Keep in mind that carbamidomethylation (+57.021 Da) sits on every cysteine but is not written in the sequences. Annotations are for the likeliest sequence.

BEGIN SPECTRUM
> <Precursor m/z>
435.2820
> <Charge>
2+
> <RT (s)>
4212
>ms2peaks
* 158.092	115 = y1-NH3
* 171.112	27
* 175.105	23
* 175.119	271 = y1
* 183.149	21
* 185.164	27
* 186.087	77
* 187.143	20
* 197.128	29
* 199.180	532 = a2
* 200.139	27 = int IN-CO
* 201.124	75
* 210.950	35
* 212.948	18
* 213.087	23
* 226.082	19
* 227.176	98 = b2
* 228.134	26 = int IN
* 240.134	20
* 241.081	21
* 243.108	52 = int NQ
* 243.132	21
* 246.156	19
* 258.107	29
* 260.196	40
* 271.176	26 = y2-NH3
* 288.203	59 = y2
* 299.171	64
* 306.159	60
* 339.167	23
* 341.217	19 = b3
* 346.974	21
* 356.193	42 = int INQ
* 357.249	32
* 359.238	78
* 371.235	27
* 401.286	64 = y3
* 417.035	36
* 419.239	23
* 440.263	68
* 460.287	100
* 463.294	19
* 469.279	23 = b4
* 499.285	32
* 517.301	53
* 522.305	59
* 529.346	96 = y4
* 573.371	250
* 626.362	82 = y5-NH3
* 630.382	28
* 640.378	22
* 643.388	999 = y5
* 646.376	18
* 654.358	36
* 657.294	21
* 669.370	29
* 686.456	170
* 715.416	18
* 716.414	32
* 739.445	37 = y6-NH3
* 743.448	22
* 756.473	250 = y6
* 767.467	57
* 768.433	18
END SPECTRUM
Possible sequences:
- IINQLIR: very strong, 99%
Mods: none; Chemical formula: C39H72N12O10; Monoisotopic mass: 868.5494 Da; Matched intensity: 59%; Bond coverage: 6 of 6; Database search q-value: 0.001; Source protein: DNA-directed RNA polymerase subunit beta (rpoB, O67762); Position in protein: 173-179; Termini: one end was not made by the enzyme; Order not shown by the fragments: none

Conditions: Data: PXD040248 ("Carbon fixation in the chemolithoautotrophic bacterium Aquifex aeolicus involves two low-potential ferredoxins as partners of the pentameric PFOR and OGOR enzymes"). Sample: Aquifex aeolicus. Sample details: strain: VF5; material: cells; medium: SME mineral medium with thiosulfate under H2/CO2; time: late exponential phase; extract: total protein extract (5% SDS), S-Trap digestion. The sample was digested using trypsin. Peptides were fragmented with HCD and the spectra were recorded on Q Exactive.